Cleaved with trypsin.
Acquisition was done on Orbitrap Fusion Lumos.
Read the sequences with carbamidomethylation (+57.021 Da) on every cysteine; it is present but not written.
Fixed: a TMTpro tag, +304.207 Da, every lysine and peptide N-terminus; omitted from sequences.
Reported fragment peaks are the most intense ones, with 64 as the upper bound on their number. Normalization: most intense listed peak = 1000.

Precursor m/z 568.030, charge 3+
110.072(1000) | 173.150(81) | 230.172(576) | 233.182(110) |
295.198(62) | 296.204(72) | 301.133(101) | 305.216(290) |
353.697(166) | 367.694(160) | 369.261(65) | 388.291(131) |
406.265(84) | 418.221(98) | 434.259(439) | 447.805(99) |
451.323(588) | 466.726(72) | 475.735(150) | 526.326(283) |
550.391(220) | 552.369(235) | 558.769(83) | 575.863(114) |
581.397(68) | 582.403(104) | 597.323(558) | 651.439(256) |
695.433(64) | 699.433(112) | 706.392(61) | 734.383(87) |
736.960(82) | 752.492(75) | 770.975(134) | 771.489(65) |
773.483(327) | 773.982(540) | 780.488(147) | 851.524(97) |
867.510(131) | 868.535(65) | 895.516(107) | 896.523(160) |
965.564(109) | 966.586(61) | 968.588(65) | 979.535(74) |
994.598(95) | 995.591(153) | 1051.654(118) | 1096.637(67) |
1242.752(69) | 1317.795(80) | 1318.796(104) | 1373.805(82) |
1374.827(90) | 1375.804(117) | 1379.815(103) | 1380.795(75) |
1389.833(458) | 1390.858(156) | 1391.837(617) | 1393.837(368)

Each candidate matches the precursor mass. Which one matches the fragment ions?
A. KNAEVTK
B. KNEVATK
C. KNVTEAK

Best fit: A
Tally of matched b and y ions: 10 for A, 6 for B and 4 for C.

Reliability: 0.99
Ions assigned: 305.216 = tag ion, 369.261 = b1++, 451.323 = y1, 526.326 = b4++, 552.369 = y2, 575.863 = b5++, 651.439 = y3, 780.488 = y4, 851.524 = y5, 965.564 = y6, 1051.654 = b4